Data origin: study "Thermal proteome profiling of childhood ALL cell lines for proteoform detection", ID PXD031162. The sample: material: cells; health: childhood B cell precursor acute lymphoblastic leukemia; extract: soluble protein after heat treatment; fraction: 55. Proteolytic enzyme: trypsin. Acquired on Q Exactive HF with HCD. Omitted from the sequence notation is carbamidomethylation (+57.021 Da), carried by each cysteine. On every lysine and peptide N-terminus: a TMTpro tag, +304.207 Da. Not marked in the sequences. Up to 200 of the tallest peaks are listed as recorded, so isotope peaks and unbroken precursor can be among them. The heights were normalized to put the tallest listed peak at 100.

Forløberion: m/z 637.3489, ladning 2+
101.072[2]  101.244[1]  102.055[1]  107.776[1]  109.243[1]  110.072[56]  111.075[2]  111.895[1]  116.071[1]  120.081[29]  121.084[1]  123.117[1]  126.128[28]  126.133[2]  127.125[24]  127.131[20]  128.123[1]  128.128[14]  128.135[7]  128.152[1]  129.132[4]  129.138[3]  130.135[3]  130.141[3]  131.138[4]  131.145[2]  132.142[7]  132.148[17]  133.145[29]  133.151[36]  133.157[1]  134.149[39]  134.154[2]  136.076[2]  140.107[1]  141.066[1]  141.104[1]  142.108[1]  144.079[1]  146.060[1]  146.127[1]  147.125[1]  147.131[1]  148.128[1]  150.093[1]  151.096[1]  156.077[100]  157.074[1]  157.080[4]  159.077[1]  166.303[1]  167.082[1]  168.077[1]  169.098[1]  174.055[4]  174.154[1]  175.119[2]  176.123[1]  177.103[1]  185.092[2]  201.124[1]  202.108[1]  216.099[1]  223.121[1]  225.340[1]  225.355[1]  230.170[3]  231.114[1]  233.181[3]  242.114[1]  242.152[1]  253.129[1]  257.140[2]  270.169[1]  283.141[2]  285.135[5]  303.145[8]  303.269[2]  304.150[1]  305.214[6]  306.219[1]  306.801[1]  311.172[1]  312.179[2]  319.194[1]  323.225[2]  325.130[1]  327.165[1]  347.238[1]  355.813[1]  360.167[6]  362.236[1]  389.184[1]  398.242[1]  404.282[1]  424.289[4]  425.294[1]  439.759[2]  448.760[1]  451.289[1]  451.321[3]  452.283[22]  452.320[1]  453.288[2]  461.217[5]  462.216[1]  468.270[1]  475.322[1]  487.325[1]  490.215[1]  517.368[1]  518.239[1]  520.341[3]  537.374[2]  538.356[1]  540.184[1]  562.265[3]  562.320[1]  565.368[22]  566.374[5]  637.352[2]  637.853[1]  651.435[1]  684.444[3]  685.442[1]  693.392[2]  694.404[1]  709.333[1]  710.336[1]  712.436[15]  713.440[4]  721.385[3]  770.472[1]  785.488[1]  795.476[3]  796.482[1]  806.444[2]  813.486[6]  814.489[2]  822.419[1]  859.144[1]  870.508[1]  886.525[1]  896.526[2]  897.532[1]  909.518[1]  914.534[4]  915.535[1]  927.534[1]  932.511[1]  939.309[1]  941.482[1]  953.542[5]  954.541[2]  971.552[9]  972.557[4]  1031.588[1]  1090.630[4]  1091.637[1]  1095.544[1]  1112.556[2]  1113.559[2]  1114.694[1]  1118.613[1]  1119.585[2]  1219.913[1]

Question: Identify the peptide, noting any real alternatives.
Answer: FLFTTGFH
Confidence: very strong

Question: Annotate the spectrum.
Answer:
156.077  y1
110.072  imm(H)
134.149  reporter ion
133.151  reporter ion
120.081  imm(F)
133.145  reporter ion
126.128  reporter ion
127.125  reporter ion
452.283  b1
565.368  b2
127.131  reporter ion
132.148  reporter ion
712.436  b3
128.128  reporter ion
971.552  b6
303.145  y2
132.142  reporter ion
128.135  reporter ion
305.214  intact tag
360.167  y3
813.486  b4
953.542  b6-H2O
461.217  y4
285.135  y2-H2O
566.374  b2 M+1
131.138  reporter ion
424.289  a1
157.080  y1 M+1
972.557  b6 M+1
713.440  b3 M+1
1090.630  a7
129.132  reporter ion
914.534  b5
684.444  a3
130.141  reporter ion
562.265  y5
129.138  reporter ion
795.476  b4-H2O
130.135  reporter ion
814.489  b4 M+1
131.145  reporter ion
111.075  imm(H) M+1
954.541  b6-H2O M+1
637.352  precursor^2
896.526  b5-H2O
453.288  b1 M+1
537.374  a2
126.133  reporter ion
134.154  reporter ion
121.084  imm(F) M+1
1118.613  b7
785.488  a4
637.853  precursor^2 M+1
1091.637  a7 M+1
915.535  b5 M+1
709.333  y6
128.123  reporter ion
685.442  a3 M+1
462.216  y4 M+1
159.077  int TG
231.114  y4^2
425.294  a1 M+1
304.150  y2 M+1
822.419  y7
133.157  reporter ion
710.336  y6 M+1
796.482  b4-H2O M+1
897.532  b5-H2O M+1
141.066  int TG-H2O
306.219  intact tag M+1